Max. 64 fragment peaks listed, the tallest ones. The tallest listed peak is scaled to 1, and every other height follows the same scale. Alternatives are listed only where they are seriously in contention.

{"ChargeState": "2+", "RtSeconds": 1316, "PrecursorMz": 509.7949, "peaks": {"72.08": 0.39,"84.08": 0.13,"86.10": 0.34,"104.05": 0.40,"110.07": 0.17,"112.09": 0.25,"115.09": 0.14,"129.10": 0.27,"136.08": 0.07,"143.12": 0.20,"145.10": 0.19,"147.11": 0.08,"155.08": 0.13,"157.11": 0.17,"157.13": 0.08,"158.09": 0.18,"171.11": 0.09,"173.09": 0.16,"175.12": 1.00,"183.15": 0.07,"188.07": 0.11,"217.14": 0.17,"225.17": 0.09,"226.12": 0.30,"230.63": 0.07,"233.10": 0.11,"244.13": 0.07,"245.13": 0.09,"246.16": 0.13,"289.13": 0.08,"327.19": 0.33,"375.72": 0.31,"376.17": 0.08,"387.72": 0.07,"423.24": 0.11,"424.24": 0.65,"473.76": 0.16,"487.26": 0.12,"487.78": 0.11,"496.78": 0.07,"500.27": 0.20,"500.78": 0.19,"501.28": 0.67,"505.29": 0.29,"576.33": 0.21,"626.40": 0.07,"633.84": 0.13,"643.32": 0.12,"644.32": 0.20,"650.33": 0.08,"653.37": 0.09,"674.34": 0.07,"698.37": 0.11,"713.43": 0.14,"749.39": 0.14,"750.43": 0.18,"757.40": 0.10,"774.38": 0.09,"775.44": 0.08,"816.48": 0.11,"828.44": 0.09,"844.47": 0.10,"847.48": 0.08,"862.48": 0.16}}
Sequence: RLVGTVSMR, probability 99%
PTMs: none
Elemental formula: C42H79N15O12S
Backbone bonds with an ion: 6 of 8
Protein match: Fructose-1,6-bisphosphatase (glpX, Q0RCQ6)
Location: 53-61
What each peak is: imm. V = 72.08, imm. L/I = 86.10, imm. M = 104.05, imm. R-NH3 = 112.09, y1-H2O = 157.11, y1-NH3 = 158.09, y1 = 175.12, y2-NH3 = 289.13, y3-NH3 = 376.17, y8-NH3++ = 423.24, prec-H2O++ = 500.78, prec-NH3++ = 501.28, b6 = 626.40, y6 = 650.33, b7 = 713.43, y7 = 749.39, b8 = 844.47, y8 = 862.48

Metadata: The sample was prepared from Frankia alni ACN14a. Sample details: strain: ACN14a. Digestion was done with trypsin. Mass spectrometer: Q Exactive.